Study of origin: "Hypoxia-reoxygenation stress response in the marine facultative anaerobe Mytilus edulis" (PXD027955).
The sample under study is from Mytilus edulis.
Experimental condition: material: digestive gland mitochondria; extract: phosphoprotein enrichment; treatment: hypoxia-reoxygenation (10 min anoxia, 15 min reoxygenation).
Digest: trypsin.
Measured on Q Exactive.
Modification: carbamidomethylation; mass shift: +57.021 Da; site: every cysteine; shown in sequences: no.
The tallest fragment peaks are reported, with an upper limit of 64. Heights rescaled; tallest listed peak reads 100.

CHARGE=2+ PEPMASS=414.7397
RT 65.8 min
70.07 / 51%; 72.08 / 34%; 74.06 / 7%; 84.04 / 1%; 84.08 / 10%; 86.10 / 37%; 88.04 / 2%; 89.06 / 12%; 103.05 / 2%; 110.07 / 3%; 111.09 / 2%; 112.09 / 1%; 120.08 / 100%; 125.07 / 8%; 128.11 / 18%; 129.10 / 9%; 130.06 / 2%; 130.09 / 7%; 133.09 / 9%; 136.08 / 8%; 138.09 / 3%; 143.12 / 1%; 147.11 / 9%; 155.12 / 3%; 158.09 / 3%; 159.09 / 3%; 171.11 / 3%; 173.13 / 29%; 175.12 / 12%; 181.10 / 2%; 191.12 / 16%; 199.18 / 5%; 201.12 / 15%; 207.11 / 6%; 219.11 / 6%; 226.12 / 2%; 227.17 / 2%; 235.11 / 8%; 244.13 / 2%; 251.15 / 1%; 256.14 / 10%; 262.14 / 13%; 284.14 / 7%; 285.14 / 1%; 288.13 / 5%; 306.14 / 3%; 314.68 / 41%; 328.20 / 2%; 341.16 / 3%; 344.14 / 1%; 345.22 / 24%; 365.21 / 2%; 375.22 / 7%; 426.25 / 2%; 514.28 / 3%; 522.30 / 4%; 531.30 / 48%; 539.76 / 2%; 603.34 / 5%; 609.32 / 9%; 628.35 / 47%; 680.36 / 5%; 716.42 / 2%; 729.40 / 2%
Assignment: VTPWGLR
How sure: 98%
PTMs: none | Molecular formula: C39H61N11O9 | Calculated mass: 827.4654 Da | Matched intensity: 55% | Observed mass: 827.465 Da
Fragment assignments:
70.07 / 51% <immonium P>; 72.08 / 34% <immonium V>; 74.06 / 7% <immonium T>; 84.04 / 1% <?>; 84.08 / 10% <?>; 86.10 / 37% <immonium L/I>; 88.04 / 2% <?>; 89.06 / 12% <?>; 103.05 / 2% <?>; 110.07 / 3% <?>; 111.09 / 2% <?>; 112.09 / 1% <immonium R-NH3>; 120.08 / 100% <?>; 125.07 / 8% <?>; 128.11 / 18% <?>; 129.10 / 9% <?>; 130.06 / 2% <?>; 130.09 / 7% <?>; 133.09 / 9% <?>; 136.08 / 8% <?>; 138.09 / 3% <?>; 143.12 / 1% <int. GL-CO>; 147.11 / 9% <?>; 155.12 / 3% <?>; 158.09 / 3% <y1-NH3>; 159.09 / 3% <immonium W>; 171.11 / 3% <int. GL>; 173.13 / 29% <a2>; 175.12 / 12% <y1>; 181.10 / 2% <?>; 191.12 / 16% <?>; 199.18 / 5% <?>; 201.12 / 15% <b2>; 207.11 / 6% <?>; 219.11 / 6% <?>; 226.12 / 2% <?>; 227.17 / 2% <?>; 235.11 / 8% <?>; 244.13 / 2% <?>; 251.15 / 1% <?>; 256.14 / 10% <int. PW-CO>; 262.14 / 13% <?>; 284.14 / 7% <int. PW>; 285.14 / 1% <?>; 288.13 / 5% <?>; 306.14 / 3% <?>; 314.68 / 41% <y5²⁺>; 328.20 / 2% <y3-NH3>; 341.16 / 3% <int. PWG>; 344.14 / 1% <?>; 345.22 / 24% <y3>; 365.21 / 2% <y6²⁺>; 375.22 / 7% <?>; 426.25 / 2% <?>; 514.28 / 3% <y4-NH3>; 522.30 / 4% <?>; 531.30 / 48% <y4>; 539.76 / 2% <?>; 603.34 / 5% <?>; 609.32 / 9% <?>; 628.35 / 47% <y5>; 680.36 / 5% <?>; 716.42 / 2% <?>; 729.40 / 2% <y6>